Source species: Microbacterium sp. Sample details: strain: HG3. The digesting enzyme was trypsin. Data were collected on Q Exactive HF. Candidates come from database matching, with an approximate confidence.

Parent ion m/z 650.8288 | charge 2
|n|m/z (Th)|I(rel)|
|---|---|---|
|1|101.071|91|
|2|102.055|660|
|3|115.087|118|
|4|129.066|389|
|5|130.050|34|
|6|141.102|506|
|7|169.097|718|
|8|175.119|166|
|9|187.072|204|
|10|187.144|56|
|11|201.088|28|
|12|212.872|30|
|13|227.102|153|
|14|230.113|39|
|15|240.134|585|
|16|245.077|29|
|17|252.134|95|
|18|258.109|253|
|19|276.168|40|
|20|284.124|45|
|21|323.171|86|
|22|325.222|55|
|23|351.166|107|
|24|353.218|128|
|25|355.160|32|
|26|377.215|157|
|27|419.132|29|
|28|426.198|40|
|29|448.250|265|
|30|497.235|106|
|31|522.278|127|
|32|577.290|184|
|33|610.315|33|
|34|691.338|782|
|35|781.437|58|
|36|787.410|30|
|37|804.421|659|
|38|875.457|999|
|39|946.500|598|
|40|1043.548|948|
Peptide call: AGEPAALNEATTR - 99%
Modifications: none
Precursor error: +0.9 ppm
Cleavages seen: 11 of 12
Fragment ions: 101.071 (a2), 102.055 (immonium E), 129.066 (b2), 141.102 (PA-28 internal), 169.097 (PA internal), 175.119 (y1), 187.072 (GE internal), 201.088 (EA internal), 227.102 (EP internal), 230.113 (a3), 240.134 (PAA internal), 258.109 (b3), 276.168 (y2), 284.124 (GEP internal), 353.218 (PAAL internal), 355.160 (b4), 377.215 (y3), 426.198 (b5), 448.250 (y4), 497.235 (b6), 522.278 (y10^2+), 577.290 (y5), 610.315 (b7), 691.338 (y6), 804.421 (y7), 875.457 (y8), 946.500 (y9), 1043.548 (y10)